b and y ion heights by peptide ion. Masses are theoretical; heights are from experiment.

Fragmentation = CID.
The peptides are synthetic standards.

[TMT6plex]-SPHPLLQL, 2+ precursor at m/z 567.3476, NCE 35
260.160,"6.00" y(2)
317.202,"3.00" b(1)
324.687,"5.00" b(4)++
373.245,"8.00" y(3)
381.229,"46.00" b(5)++
437.771,"68.99" b(6)++
486.329,"1.00" y(4)
501.800,"100.00" b(7)++
551.314,"66.02" b(3)
583.381,"33.01" y(5)
648.367,"1.00" b(4)
761.451,"23.00" b(5)
817.493,"2.00" y(7)
874.535,"27.00" b(6)

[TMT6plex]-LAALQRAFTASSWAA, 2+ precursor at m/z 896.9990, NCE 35
343.254,"7.00" b(1)
414.291,"5.00" b(2)
434.203,"2.00" y(4)
485.328,"7.00" b(3)
550.843,"1.00" b(8)++
592.273,"2.00" y(6)
598.413,"5.00" b(4)
601.366,"4.00" b(9)++
636.885,"2.00" b(10)++
680.401,"5.00" b(11)++
690.357,"1.00" y(13)++
693.320,"2.00" y(7)
723.917,"4.00" b(12)++
725.875,"3.00" y(14)++
726.471,"4.00" b(5)
816.957,"87.99" b(13)++
840.389,"5.00" y(8)
852.475,"100.00" b(14)++
882.572,"6.00" b(6)
953.609,"3.00" b(7)
1067.527,"4.00" y(10)
1100.678,"7.00" b(8)
1195.585,"4.00" y(11)
1201.725,"5.00" b(9)
1308.670,"4.00" y(12)
1379.707,"4.00" y(13)
1450.744,"7.00" y(14)

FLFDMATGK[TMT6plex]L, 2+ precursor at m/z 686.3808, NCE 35
261.160,"4.00" b(2)
408.228,"3.00" b(3)
425.257,"1.00" y(6)++
482.770,"2.00" y(7)++
489.360,"12.00" y(2)
523.255,"12.00" b(4)
546.381,"40.99" y(3)
556.305,"12.00" y(8)++
612.847,"36.01" y(9)++
620.833,"100.00" b(9)++
647.429,"39.99" y(4)
654.296,"42.99" b(5)
718.466,"27.00" y(5)
725.333,"17.00" b(6)
826.380,"15.00" b(7)
849.507,"10.00" y(6)
883.402,"5.00" b(8)
964.534,"9.00" y(7)
1111.602,"5.00" y(8)

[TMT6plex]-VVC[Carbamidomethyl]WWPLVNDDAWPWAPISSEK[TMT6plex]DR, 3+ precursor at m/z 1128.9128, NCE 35
324.206,"2.00" y(3)++
329.239,"4.00" b(1)
428.307,"8.00" b(2)
475.759,"4.00" y(6)++
532.301,"1.00" y(7)++
580.827,"18.01" y(8)++
588.338,"11.00" b(3)
616.346,"7.00" y(9)++
647.404,"4.00" y(3)
709.385,"3.00" y(10)++
757.912,"100.00" y(11)++
774.417,"22.00" b(4)
776.446,"7.00" y(4)
850.952,"32.01" y(12)++
863.478,"6.00" y(5)
886.470,"64.01" y(13)++
943.984,"34.01" y(14)++
950.510,"12.00" y(6)
960.496,"66.99" b(5)
1001.497,"11.00" y(15)++
1057.549,"5.00" b(6)
1058.518,"16.00" y(16)++
1063.594,"11.00" y(7)
1108.053,"37.99" y(17)++
1160.647,"62.01" y(8)
1164.595,"4.00" y(18)++
1170.633,"9.00" b(7)
1213.121,"15.00" y(19)++
1231.684,"17.00" y(9)
1269.702,"18.99" b(8)
1383.745,"4.00" b(9)
1417.764,"8.00" y(10)
1479.216,"2.00" y(22)++
1498.771,"15.00" b(10)
1514.816,"66.99" y(11)
1548.296,"3.00" b(22)++
1605.810,"28.00" b(23)++
1613.798,"30.00" b(11)
1684.835,"18.99" b(12)
1700.896,"4.00" y(12)
1771.933,"3.00" y(13)
1870.915,"18.99" b(13)
1886.960,"2.00" y(14)

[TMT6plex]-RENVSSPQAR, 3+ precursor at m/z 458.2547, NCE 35
175.119,"61.52" y(1)
193.639,"3.85" b(1)++
236.137,"11.54" y(4)++
246.156,"7.69" y(2)
258.161,"11.54" b(2)++
279.653,"3.85" y(5)++
315.182,"23.07" b(3)++
364.716,"7.69" b(4)++
374.215,"7.69" y(3)
386.271,"7.69" b(1)
408.232,"19.23" b(5)++
451.748,"34.62" b(6)++
471.267,"46.14" y(4)
500.275,"7.69" b(7)++
515.314,"7.69" b(2)
558.299,"34.62" y(5)
564.304,"100.00" b(8)++
599.823,"34.62" b(9)++
645.331,"46.14" y(6)
744.400,"7.69" y(7)
858.443,"3.85" y(8)

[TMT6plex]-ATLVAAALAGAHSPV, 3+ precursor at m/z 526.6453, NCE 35
215.139,"10.00" y(2)
284.148,"4.00" y(6)++
301.207,"4.00" b(1)
302.171,"24.00" y(3)
376.208,"4.00" y(8)++
402.255,"4.00" b(2)
411.727,"14.00" y(9)++
439.230,"14.00" y(4)
447.246,"28.00" y(10)++
482.764,"39.99" y(11)++
510.267,"24.00" y(5)
515.339,"14.00" b(3)
567.289,"83.98" y(6)
614.407,"4.00" b(4)
638.326,"100.00" y(7)
639.364,"83.98" y(14)++
682.398,"74.02" b(13)++
685.445,"4.00" b(5)
730.925,"8.00" b(14)++
751.410,"8.00" y(8)
756.482,"6.00" b(6)
822.447,"18.01" y(9)
827.519,"16.00" b(7)
893.484,"12.00" y(10)

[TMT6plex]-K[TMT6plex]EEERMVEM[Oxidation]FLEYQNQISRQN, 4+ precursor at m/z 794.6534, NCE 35
261.119,"1.00" y(2)
358.739,"2.00" b(2)++
417.220,"7.00" y(3)
423.260,"3.00" b(3)++
430.223,"2.00" y(7)++
454.260,"1.00" b(7)+++
487.782,"4.00" b(4)++
497.274,"3.00" b(8)+++
504.252,"26.00" y(4)
546.286,"6.00" b(9)+++
575.784,"5.00" y(9)++
587.428,"2.00" b(1)
595.309,"18.01" b(10)+++
617.337,"28.00" y(5)
631.352,"2.00" b(6)++
633.004,"27.00" b(11)+++
640.305,"2.00" y(10)++
676.018,"77.98" b(12)+++
680.887,"6.00" b(7)++
696.847,"5.00" y(11)++
716.471,"8.00" b(2)
730.372,"43.99" b(13)+++
734.686,"28.00" y(17)+++
745.395,"23.00" y(6)
770.381,"7.00" y(12)++
773.058,"100.00" b(14)+++
777.700,"7.00" y(18)+++
811.073,"20.00" b(15)+++
818.926,"8.00" b(9)++
843.899,"7.00" y(13)++
845.513,"6.00" b(3)
853.759,"75.98" b(16)+++
859.438,"27.00" y(7)
891.454,"62.99" b(17)+++
892.460,"18.99" b(10)++
908.420,"1.00" y(14)++
920.464,"25.00" b(18)+++
949.002,"11.00" b(11)++
972.498,"45.00" b(19)+++
974.556,"5.00" b(4)
987.497,"9.00" y(8)
1013.523,"28.00" b(12)++
1015.184,"50.00" b(20)+++
1023.475,"3.00" y(16)++
1095.055,"9.00" b(13)++
1101.525,"2.00" y(17)++
1150.560,"7.00" y(9)
1159.084,"8.00" b(14)++
1216.106,"2.00" b(15)++
1279.603,"3.00" y(10)
1280.135,"4.00" b(16)++
1392.687,"1.00" y(11)

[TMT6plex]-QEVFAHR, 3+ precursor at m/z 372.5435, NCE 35
120.081,"25.00" Imm-F
156.593,"3.85" y(2)++
175.119,"19.23" y(1)
192.111,"5.77" y(3)++
265.645,"48.07" y(4)++
312.178,"28.86" y(2)
315.180,"23.07" y(5)++
358.229,"23.07" b(1)
383.215,"57.71" y(3)
471.256,"9.61" b(6)++
487.271,"92.29" b(2)
530.283,"100.00" y(4)
586.340,"57.71" b(3)
629.352,"1.92" y(5)
733.408,"7.69" b(4)
804.445,"1.92" b(5)

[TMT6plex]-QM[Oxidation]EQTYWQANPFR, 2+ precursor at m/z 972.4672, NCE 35
322.187,"2.70" y(2)
358.229,"56.74" b(1)
419.240,"55.42" y(3)
459.733,"1.35" y(7)++
505.264,"13.51" b(2)
533.283,"35.13" y(4)
604.320,"44.60" y(5)
634.307,"36.47" b(3)
762.365,"24.33" b(4)
793.856,"1.35" y(12)++
918.458,"1.35" y(7)
1026.476,"41.89" b(6)
1081.521,"55.42" y(8)
1182.569,"59.47" y(9)
1212.556,"37.84" b(7)
1310.628,"100.00" y(10)
1340.614,"31.08" b(8)
1411.651,"28.37" b(9)
1439.670,"41.89" y(11)
1525.694,"62.16" b(10)
1586.706,"27.03" y(12)
1622.747,"2.70" b(11)
1769.815,"14.87" b(12)

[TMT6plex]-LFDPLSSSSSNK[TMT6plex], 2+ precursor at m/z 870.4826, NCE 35
343.254,"8.00" b(1)
376.276,"2.00" y(1)
490.319,"9.00" y(2)
577.351,"3.00" y(3)
605.350,"89.99" b(3)
664.383,"3.00" y(4)
702.402,"2.00" b(4)
751.415,"6.00" y(5)
815.486,"5.00" b(5)
838.447,"13.00" y(6)
902.518,"6.00" b(6)
925.479,"10.00" y(7)
989.551,"2.00" b(7)
1038.563,"2.00" y(8)
1076.583,"1.00" b(8)
1135.616,"100.00" y(9)
1163.615,"1.00" b(9)
1250.643,"7.00" y(10)
1364.690,"2.00" b(11)
1397.711,"6.00" y(11)